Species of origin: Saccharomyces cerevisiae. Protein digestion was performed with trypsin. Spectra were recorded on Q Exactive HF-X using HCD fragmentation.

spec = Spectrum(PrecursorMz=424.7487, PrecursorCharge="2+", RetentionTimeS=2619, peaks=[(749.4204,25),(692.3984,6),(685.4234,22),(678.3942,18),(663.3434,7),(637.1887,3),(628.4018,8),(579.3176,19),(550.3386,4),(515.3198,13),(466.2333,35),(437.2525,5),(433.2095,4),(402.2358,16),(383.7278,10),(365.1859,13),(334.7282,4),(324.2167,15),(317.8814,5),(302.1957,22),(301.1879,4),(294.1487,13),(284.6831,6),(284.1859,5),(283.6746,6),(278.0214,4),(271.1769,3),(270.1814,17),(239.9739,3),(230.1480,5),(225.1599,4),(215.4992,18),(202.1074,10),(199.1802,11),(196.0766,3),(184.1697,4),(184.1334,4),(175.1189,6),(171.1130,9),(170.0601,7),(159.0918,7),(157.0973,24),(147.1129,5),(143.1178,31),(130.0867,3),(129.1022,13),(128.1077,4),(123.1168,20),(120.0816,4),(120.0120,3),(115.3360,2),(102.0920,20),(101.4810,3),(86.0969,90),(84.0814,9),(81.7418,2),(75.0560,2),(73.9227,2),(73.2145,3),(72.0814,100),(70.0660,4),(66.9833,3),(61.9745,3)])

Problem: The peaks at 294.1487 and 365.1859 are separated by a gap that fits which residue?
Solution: Measured gap 71.0372 versus residue mass 71.0371: a match to alanine (A).

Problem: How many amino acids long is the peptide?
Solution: The peptide has 8 residues.

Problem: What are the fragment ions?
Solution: imm V 72.0814; imm K-NH3 84.0814; imm L/I 86.0969; a2 129.1022; y1-NH3 130.0867; int. GL-CO 143.1178; y1 147.1129; b2 157.0973; int. GL 171.1130; y2-CH4SO 230.1480; b3 270.1814; y2 294.1487; y3-CH4SO 301.1879; y3 365.1859; y4-CH4SO 402.2358; int. ITAM(+15.99) 433.2095; y4 466.2333; y5-CH4SO 515.3198; y5 579.3176; y6-CH4SO 628.4018; y7-CH4SO 685.4234; y6 692.3984; y7 749.4204

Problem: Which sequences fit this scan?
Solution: VGLITAM(+15.99)K - 0.99